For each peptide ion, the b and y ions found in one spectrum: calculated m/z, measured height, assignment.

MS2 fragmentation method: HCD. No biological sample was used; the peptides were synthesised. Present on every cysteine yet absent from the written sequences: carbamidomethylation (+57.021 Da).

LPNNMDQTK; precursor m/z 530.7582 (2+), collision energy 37
<peaks>
147.113 [260] "y1"
211.144 [110] "b2"
248.160 [500] "y2"
325.187 [20] "b3"
376.219 [10] "y3"
439.230 [30] "b4"
474.216 [969] "y8++"
491.246 [270] "y4"
570.270 [20] "b5"
622.286 [240] "y5"
736.329 [500] "y6"
813.356 [20] "b7"
850.372 [999] "y7"
947.425 [350] "y8"
</peaks>

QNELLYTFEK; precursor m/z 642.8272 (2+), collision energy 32
<peaks>
147.113 [290] "y1"
243.109 [120] "b2"
276.155 [320] "y2"
372.151 [130] "b3"
485.235 [40] "b4"
524.271 [639] "y4"
687.335 [999] "y5"
800.419 [929] "y6"
913.503 [350] "y7"
1042.546 [250] "y8"
1156.589 [120] "y9"
</peaks>

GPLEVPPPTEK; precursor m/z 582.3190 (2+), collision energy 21
<peaks>
155.081 [50] "b2"
268.166 [80] "b3"
397.208 [160] "b4"
474.256 [10] "y4"
496.277 [470] "b5"
553.808 [20] "y10++"
571.309 [40] "y5"
593.329 [20] "b6"
668.361 [999] "y6"
767.430 [170] "y7"
896.472 [100] "y8"
1009.556 [30] "y9"
</peaks>

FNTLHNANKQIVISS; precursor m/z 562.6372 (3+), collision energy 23
<peaks>
106.050 [234] "y1"
193.082 [895] "y2"
262.119 [91] "b2"
306.166 [117] "y3"
363.166 [26] "b3"
405.234 [13] "y4"
520.767 [13] "b9++"
584.797 [78] "b10++"
613.309 [39] "b5"
641.339 [311] "b11++"
662.373 [26] "y12++"
690.873 [999] "b12++"
712.896 [91] "y13++"
727.352 [26] "b6"
747.415 [947] "b13++"
769.918 [52] "y14++"
790.931 [208] "b14++"
798.389 [26] "b7"
912.432 [52] "b8"
1040.527 [26] "b9"
</peaks>

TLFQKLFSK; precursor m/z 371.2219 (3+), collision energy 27
<peaks>
147.113 [100] "y1"
215.139 [170] "b2"
234.145 [160] "y2"
311.700 [10] "y5++"
362.207 [10] "b3"
375.729 [70] "y6++"
381.213 [200] "y3"
449.263 [999] "y7++"
494.297 [200] "y4"
505.805 [210] "y8++"
622.392 [460] "y5"
750.451 [200] "y6"
897.519 [40] "y7"
</peaks>

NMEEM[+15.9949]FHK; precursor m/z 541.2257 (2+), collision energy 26
<peaks>
147.113 [120] "y1"
246.091 [320] "b2"
284.172 [80] "y2"
375.133 [90] "b3"
418.684 [50] "y6++"
431.240 [50] "y3"
484.204 [350] "y7++"
504.176 [30] "b4"
578.276 [110] "y4"
707.318 [330] "y5"
836.361 [999] "y6"
935.339 [80] "b7"
967.401 [70] "y7"
</peaks>

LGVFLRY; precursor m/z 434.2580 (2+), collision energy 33
<peaks>
171.113 [170] "b2"
182.081 [20] "y1"
270.181 [30] "b3"
338.182 [80] "y2"
417.250 [30] "b4"
451.266 [210] "y3"
598.335 [719] "y4"
697.403 [280] "y5"
754.425 [999] "y6"
</peaks>

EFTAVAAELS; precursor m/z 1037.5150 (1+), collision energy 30
<peaks>
277.118 [370] "b2"
378.166 [555] "b3"
449.203 [999] "b4"
548.271 [500] "b5"
619.309 [592] "b6"
690.346 [426] "b7"
819.388 [259] "b8"
932.472 [204] "b9"
</peaks>

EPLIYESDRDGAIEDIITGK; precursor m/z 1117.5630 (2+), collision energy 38
<peaks>
147.113 [350] "y1"
204.134 [679] "y2"
227.103 [70] "b2"
305.182 [999] "y3"
340.187 [260] "b3"
418.266 [340] "y4"
453.271 [40] "b4"
531.350 [70] "y5"
745.377 [120] "b6"
775.420 [50] "y7"
1218.564 [120] "b10"
1287.690 [50] "y12"
1346.622 [70] "b12"
1703.776 [240] "b15"
</peaks>